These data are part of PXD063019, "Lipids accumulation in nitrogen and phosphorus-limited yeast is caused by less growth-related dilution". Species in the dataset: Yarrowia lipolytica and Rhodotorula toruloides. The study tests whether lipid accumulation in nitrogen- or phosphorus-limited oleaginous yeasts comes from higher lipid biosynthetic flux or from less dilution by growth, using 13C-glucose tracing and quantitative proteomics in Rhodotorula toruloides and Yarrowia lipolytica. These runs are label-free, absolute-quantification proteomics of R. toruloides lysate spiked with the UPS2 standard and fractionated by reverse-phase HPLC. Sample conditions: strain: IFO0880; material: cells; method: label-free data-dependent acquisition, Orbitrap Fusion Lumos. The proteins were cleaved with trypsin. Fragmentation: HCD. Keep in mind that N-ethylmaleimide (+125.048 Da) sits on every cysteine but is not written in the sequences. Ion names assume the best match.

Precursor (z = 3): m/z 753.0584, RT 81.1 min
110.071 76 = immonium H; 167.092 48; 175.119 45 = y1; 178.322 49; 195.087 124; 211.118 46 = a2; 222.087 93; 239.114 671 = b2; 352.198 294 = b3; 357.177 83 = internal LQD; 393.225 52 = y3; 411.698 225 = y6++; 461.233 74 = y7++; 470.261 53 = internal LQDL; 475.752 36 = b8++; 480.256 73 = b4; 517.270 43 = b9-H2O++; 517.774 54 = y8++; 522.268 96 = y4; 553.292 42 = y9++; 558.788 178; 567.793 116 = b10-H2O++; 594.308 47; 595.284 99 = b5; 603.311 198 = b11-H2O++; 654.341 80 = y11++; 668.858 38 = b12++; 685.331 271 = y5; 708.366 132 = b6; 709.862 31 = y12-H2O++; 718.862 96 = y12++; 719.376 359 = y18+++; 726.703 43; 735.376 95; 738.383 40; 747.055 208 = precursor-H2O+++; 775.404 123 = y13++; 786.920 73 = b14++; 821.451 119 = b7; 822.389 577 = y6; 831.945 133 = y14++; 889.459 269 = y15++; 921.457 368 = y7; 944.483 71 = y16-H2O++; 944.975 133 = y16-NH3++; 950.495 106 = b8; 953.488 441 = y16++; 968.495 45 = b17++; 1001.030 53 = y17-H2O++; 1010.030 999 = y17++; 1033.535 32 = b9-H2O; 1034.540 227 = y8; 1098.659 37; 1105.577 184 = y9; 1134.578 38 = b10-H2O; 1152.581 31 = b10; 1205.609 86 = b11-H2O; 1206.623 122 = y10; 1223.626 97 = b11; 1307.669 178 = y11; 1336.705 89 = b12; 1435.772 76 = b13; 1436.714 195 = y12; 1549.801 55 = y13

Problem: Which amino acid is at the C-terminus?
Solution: The residue is arginine (R).

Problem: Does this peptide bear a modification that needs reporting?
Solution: No, there is none to report.

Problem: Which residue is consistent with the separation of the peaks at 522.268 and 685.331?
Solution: The gap amounts to 163.063; the matching residue is tyrosine (Y) at residue mass 163.063.

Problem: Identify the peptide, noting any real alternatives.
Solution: THLQDLIETTALVHYEAFR - near certain